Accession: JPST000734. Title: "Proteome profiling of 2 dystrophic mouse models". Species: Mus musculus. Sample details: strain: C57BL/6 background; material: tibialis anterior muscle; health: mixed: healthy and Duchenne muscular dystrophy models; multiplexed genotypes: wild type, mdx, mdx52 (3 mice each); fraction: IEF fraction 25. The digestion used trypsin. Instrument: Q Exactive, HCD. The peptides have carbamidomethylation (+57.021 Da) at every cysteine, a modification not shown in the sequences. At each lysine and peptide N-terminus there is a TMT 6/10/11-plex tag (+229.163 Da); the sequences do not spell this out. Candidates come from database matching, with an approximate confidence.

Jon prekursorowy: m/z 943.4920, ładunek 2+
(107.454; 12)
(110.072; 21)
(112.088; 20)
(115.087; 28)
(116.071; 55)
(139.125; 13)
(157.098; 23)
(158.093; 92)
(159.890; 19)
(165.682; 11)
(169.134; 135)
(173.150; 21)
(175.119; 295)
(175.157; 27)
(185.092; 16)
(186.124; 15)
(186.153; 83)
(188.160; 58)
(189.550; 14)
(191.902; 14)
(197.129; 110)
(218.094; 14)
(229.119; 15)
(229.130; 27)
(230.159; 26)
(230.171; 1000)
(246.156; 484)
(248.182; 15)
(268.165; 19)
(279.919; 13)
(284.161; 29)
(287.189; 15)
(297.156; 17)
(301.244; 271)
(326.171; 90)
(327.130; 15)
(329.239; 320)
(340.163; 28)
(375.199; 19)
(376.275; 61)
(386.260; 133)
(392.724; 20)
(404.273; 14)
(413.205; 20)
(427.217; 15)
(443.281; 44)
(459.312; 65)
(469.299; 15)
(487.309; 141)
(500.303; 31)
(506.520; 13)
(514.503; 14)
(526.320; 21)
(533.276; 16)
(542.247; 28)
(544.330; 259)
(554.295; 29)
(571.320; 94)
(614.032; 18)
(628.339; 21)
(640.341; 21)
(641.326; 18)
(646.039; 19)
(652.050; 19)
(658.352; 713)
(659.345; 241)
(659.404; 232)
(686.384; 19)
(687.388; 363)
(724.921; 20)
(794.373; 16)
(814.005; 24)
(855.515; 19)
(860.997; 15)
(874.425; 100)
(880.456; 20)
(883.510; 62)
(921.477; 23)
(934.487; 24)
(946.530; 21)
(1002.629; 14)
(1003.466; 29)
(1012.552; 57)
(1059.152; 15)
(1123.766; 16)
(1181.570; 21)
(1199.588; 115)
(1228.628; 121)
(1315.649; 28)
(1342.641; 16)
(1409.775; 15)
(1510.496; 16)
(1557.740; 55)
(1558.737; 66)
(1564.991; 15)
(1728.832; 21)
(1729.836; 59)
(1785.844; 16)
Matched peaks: [(175.119, "y1 +R"), (246.156, "y2 +A"), (375.199, "y3 +E"), (571.320, "y5 +PV"), (658.352, "y6 +S"), (874.425, "y8 +TD"), (1003.466, "y9 +E"), (1199.588, "y11 +PV"), (1342.641, "y12 +E(me)"), (1557.740, "y15 +GTG"), (329.239, "b1 +V"), (386.260, "b2 +G"), (487.309, "b3 +T"), (544.330, "b4 +G"), (687.388, "b5 +E(me)"), (883.510, "b7 +PV"), (1012.552, "b8 +E"), (1228.628, "b10 +TD"), (1315.649, "b11 +S"), (158.093, "y1-NH3"), (229.130, "y2-NH3"), (554.295, "y5-NH3"), (640.341, "y6-H2O"), (641.326, "y6-NH3"), (1181.570, "y11-H2O"), (469.299, "b3-H2O"), (526.320, "b4-H2O"), (301.244, "a1"), (459.312, "a3"), (855.515, "a7"), (934.487, "precursor-H2O++"), (157.098, "int SP-CO"), (169.134, "int PV-CO"), (185.092, "int SP"), (197.129, "int PV"), (229.119, "int VE"), (284.161, "int SPV"), (326.171, "int PVE"), (413.205, "int SPVE"), (427.217, "int PVET"), (542.247, "int PVETD"), (112.088, "immonium R-NH3"), (230.171, "intact tag"), (1558.737, "y15 iso1")]
Sequence: VGTGE(me)PVETDSPVEAR - 90%
Modifications: methylation on E5
Intensity explained: 77%
Cleavages seen: 12 of 15
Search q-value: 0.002
Measured neutral mass: 1884.969 Da
Stretches of unproven order: P6-V7, T9-D10, P12-V13